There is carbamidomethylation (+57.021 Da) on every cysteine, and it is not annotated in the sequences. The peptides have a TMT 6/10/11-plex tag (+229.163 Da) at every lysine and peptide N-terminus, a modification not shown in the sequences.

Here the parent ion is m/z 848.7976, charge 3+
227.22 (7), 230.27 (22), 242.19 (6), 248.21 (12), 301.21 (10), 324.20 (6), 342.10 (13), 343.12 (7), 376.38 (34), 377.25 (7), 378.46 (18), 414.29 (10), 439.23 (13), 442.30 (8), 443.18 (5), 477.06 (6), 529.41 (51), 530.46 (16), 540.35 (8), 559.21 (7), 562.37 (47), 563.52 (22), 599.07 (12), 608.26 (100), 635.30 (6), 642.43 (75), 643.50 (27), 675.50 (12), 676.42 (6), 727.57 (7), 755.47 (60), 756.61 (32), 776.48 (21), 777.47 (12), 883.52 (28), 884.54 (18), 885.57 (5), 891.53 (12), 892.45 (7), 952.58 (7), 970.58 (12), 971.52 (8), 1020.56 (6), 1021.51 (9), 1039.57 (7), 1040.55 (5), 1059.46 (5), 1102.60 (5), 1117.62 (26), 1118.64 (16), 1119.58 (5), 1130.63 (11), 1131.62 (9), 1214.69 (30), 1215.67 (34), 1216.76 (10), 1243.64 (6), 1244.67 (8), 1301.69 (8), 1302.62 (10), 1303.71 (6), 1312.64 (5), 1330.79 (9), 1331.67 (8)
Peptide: AIDLLQSCLSPPEDTLWK, probability 99%
Molecular formula: C109[13C]8H188N24[15N]2O34S
Calculated mass: 2543.3711 Da
Precursor mass error: -0.1 ppm
Matched intensity: 77%
Protein match: Epidermal growth factor receptor kinase substrate 8-like protein 3 (Eps8l3, Q91WL0)
Residues: 355-372
Species: Mus musculus
Order not fixed by the main ion series: none
Marked peaks: 301.21 is b1, 376.38 is y1, 377.25 is y1 M+1, 378.46 is b5²⁺, 414.29 is b2, 442.30 is b6²⁺, 529.41 is b3, 530.46 is b3 M+1, 562.37 is y2, 563.52 is y2 M+1, 608.26 is y8²⁺, 642.43 is b4, 643.50 is b4 M+1, 675.50 is y3, 676.42 is y3 M+1, 727.57 is a5, 755.47 is b5, 756.61 is b5 M+1, 776.48 is y4, 777.47 is y4 M+1, 883.52 is b6, 884.54 is b6 M+1, 891.53 is y5, 892.45 is y5 M+1, 970.58 is b7, 971.52 is b7 M+1, 1020.56 is y6, 1102.60 is a8, 1117.62 is y7, 1118.64 is y7 M+1, 1130.63 is b8, 1131.62 is b8 M+1, 1214.69 is y8, 1243.64 is b9, 1301.69 is y9, 1312.64 is b10-H2O, 1330.79 is b10, 1331.67 is b10 M+1

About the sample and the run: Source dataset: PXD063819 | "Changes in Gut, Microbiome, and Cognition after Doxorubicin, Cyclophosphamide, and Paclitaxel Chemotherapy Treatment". Sample species: Mus musculus. Proteins were proteolysed with trypsin. MS/MS acquired on Orbitrap Eclipse. The fragment scans are low resolution (about ±0.5 m/z).